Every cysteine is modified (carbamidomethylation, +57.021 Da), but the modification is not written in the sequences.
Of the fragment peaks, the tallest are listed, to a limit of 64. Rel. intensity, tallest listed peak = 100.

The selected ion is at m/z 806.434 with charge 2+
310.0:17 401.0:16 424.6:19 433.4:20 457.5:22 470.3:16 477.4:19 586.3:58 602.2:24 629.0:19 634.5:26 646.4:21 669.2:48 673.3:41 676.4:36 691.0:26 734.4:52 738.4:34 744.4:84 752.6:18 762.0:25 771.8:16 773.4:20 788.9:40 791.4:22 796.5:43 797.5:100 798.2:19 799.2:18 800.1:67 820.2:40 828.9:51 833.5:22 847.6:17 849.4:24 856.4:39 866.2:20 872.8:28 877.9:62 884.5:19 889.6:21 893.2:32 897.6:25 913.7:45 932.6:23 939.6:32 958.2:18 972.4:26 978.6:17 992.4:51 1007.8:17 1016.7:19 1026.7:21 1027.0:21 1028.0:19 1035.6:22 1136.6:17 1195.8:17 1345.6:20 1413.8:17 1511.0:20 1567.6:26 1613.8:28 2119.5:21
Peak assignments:
310.0 → y2+ +YK
457.5 → y3+ +F
586.3 → y4+ +E
673.3 → y5+ +S
744.4 → y6+ +A
470.3 → b5+
939.6 → b10+
1026.7 → b11+ +S
897.6 → y8-NH3+
Call: DIGLALDVAASEFYK - 98%
PTMs: none | Theoretical neutral mass: 1610.8192 Da | Bonds covered: 6 of 14 | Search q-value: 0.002 | Residues the ladder does not order: D1-A5, L6-A9, Y14-K15

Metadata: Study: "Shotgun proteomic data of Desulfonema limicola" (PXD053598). This sample is of Desulfonema limicola str. Jadebusen origin. Recorded for this sample: strain: Jadebusen; material: cells; extract: whole-cell urea/thiourea lysate, tryptic in-solution digest (shotgun). Proteolysis: trypsin. The mass spectrometer used for acquisition was Bruker Daltonics amaZon series. Fragments were measured at unit resolution, so match them within 0.5 m/z.